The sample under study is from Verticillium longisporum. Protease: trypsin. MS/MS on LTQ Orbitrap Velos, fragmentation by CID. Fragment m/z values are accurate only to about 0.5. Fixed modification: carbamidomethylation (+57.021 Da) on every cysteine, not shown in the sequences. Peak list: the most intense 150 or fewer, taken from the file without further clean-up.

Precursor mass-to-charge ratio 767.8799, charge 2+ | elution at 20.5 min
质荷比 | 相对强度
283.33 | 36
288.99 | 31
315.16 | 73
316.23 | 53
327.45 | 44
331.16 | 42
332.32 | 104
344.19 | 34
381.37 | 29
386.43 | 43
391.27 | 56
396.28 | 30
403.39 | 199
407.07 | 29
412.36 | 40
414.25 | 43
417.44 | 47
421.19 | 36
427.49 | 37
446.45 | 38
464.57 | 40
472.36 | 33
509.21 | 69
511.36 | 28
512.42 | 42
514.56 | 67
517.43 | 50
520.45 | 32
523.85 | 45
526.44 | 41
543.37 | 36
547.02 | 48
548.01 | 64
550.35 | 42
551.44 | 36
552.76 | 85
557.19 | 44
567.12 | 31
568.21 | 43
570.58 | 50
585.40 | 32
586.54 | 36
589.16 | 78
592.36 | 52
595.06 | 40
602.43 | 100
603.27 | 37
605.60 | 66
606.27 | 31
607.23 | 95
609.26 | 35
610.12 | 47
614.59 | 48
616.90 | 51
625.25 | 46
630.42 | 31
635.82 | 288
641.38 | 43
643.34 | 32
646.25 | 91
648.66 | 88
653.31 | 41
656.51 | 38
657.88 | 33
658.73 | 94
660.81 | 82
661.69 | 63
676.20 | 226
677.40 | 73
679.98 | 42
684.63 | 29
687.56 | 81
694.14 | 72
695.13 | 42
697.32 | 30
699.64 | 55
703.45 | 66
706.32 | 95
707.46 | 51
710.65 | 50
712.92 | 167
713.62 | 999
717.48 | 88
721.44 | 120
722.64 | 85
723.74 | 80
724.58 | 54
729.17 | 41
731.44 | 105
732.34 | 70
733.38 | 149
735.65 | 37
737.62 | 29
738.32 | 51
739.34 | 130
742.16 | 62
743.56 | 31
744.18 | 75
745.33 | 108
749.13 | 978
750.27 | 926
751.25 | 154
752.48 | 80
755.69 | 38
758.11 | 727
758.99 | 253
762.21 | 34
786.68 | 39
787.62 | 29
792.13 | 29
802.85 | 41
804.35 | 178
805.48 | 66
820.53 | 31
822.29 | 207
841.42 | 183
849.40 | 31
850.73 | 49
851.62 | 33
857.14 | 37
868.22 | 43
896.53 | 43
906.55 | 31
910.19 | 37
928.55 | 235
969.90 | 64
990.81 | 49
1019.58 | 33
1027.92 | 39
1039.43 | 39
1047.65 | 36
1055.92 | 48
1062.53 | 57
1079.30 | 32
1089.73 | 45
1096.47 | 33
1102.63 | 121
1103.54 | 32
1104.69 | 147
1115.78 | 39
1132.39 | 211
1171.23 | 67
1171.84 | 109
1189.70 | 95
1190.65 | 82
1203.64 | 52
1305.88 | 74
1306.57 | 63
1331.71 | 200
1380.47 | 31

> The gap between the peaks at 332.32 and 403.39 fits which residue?
Gap of 71.07 observed, consistent with residue mass 71.04 for alanine (A).

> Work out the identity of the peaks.
y3+: 332.32
y4+: 403.39
b5+: 607.23
y12++: 635.82
b6-H2O+: 676.20
y7+: 713.62
y13++: 717.48
b7-H2O+: 804.35
b7+: 822.29
y8+: 841.42
y9+: 928.55
b10+: 1132.39
y11+: 1171.84
b11+: 1203.64
b12+: 1331.71

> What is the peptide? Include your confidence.
TYVDQSQPNVAQGK (almost certain, 99%)

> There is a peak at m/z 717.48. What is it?
The m/z 717.48 peak is y13++, meaning the last 13 residues (YVDQSQPNVAQGK), charge 2+.

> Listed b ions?
b5, b7, b10, b11 and b12.